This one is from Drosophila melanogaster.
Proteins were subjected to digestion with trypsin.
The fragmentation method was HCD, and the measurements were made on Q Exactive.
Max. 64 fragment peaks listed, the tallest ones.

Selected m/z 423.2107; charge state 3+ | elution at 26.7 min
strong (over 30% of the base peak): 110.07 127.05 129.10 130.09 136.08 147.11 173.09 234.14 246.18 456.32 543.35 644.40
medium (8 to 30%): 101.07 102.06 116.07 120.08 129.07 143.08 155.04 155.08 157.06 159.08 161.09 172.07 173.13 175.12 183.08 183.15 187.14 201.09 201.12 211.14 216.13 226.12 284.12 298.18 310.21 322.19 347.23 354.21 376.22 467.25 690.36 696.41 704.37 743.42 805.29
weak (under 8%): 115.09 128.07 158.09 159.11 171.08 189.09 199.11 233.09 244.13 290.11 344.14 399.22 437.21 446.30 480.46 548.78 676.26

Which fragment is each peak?
y_1 147.11
y_2 234.14
y_3 347.23
y_4 446.30
y_6 690.36
y_8^2+ 467.25
y_9^2+ 548.78
b_2 172.07
y_1-18 129.10
y_1-17 130.09
y_2-18 216.13
b_2-17 155.04
b_6-17 676.26
b_7-17 805.29
internal DEV 344.14
imm. E 102.06
imm. Y 136.08

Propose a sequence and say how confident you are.
1) GNYDKDEVLSK (confidence 99%)

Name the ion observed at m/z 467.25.
m/z 467.25 is y_8^2+: the last 8 residues (DKDEVLSK), charge 2+.

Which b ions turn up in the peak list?
b2.

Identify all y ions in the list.
y1, y2, y3, y4, y6, y8 and y9.